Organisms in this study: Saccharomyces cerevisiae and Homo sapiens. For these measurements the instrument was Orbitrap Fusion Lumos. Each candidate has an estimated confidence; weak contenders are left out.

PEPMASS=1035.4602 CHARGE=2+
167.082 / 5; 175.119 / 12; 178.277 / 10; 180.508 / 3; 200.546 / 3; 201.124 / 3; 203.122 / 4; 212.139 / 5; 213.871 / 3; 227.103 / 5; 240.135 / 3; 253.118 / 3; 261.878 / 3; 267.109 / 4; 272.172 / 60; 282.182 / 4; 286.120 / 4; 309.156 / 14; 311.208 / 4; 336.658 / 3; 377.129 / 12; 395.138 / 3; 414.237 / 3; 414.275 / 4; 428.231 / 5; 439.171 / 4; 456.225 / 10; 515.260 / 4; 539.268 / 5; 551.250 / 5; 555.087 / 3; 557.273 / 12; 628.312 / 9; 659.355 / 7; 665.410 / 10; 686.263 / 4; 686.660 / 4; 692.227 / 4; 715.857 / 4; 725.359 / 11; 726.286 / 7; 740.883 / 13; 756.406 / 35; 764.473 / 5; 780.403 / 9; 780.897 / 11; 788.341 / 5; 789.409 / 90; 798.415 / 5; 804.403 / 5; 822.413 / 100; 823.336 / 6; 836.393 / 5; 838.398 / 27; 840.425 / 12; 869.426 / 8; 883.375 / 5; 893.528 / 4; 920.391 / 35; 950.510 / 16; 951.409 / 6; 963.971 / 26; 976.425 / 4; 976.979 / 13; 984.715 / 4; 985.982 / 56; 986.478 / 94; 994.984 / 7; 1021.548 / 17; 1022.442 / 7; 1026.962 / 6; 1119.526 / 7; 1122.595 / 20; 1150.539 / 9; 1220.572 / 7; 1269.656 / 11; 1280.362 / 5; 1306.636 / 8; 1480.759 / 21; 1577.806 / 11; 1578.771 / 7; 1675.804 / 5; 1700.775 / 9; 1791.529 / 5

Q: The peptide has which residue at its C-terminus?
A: Arginine, symbol R.

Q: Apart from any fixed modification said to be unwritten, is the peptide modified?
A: Yes, specifically carbamidomethylation on C3 and phosphorylation on S16.

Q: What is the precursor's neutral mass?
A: It comes to 2068.906 Da, via (m/z − 1.00728) × 2.

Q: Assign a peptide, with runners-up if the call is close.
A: FSC(+57.02)PPNFTAKPPASES(+79.97)PR
Match confidence: 99%

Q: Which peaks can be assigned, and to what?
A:
  175.119 y1
  272.172 y2
  309.156 internal-PPN
  377.129 b3-H2O
  395.138 b3
  439.171 y3
  456.225 internal-PPNF
  557.273 y5-H3PO4
  628.312 y6-H3PO4
  659.355 internal-PNFTAK
  686.263 b6-NH3
  725.359 y7-H3PO4
  726.286 y6
  740.883 y14-H3PO4^2
  789.409 y15-H3PO4^2
  822.413 y8-H3PO4
  823.336 y7
  838.398 y15^2
  869.426 y16-H3PO4^2
  920.391 y8
  950.510 y9-H3PO4
  951.409 b8
  986.478 prec-H3PO4^2
  1021.548 y10-H3PO4
  1022.442 b9
  1026.962 prec-NH3^2
  1119.526 y10
  1122.595 y11-H3PO4
  1150.539 b10
  1220.572 y11
  1269.656 y12-H3PO4
  1480.759 y14-H3PO4
  1577.806 y15-H3PO4
  1675.804 y15
  1700.775 b16-H3PO4

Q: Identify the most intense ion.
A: m/z 822.413 is due to y8-H3PO4, that is, the last 8 residues (PPASESPR), charge 1+ after loss of phosphoric acid.